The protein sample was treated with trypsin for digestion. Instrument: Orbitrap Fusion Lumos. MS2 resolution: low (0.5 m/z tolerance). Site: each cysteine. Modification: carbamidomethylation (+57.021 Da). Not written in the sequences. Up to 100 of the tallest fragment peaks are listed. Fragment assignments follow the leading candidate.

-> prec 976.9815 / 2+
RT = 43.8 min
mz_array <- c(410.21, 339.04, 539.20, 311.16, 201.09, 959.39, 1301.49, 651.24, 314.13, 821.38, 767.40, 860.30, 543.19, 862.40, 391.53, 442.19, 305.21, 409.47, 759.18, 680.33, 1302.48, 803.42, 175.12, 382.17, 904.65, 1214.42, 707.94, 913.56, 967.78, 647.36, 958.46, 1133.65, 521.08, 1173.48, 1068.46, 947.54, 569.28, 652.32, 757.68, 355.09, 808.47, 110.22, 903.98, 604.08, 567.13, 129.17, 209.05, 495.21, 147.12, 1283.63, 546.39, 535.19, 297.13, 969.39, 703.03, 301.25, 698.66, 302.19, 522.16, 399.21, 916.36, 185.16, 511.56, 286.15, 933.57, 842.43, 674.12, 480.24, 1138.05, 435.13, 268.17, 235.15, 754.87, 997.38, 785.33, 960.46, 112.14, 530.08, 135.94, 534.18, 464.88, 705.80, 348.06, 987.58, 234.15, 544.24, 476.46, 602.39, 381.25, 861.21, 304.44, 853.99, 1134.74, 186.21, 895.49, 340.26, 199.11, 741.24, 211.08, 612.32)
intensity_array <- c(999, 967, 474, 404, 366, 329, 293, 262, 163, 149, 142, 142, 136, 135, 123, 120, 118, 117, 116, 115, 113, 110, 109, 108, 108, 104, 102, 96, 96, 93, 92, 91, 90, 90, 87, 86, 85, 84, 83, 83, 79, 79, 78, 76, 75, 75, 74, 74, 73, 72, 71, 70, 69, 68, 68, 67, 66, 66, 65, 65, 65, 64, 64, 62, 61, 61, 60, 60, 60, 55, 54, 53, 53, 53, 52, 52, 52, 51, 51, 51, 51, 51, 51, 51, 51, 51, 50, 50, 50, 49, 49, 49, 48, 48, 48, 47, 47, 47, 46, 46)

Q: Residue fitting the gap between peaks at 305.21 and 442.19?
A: Observed difference: 136.98. Matching residue: histidine (H). Residue mass: 137.06.

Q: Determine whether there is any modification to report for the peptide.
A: Yes, it is modified: cyclisation to pyroglutamate on the N-terminus.

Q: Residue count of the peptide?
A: 19 residues in total.

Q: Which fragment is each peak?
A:
* 110.22 = H immonium
* 112.14 = b1
* 129.17 = y1-18
* 147.12 = y1
* 209.05 = b2-17
* 234.15 = y2
* 305.21 = y3
* 311.16 = a3
* 339.04 = b3
* 382.17 = a4
* 410.21 = b4
* 442.19 = y4
* 521.08 = b5-18
* 539.20 = b5
* 543.19 = y5
* 544.24 = y5 iso1
* 651.24 = y13^2+
* 680.33 = y6
* 707.94 = y14^2+
* 767.40 = y7
* 803.42 = b8-17
* 904.65 = y8
* 958.46 = y9-17
* 967.78 = parent-18^2+
* 1133.65 = y11
* 1134.74 = y11 iso1
* 1283.63 = y13-18
* 1301.49 = y13
* 1302.48 = y13 iso1

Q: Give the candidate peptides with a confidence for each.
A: [-17.0265]-QNLAELPASAAHSHTHASK [99%]

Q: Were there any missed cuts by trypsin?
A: None.

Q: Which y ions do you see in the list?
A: y1, y2, y3, y4, y5, y6, y7, y8, y11, y13 and y14.

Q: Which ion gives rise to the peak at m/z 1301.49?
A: m/z 1301.49: y13, the last 13 residues (PASAAHSHTHASK), charge 1+.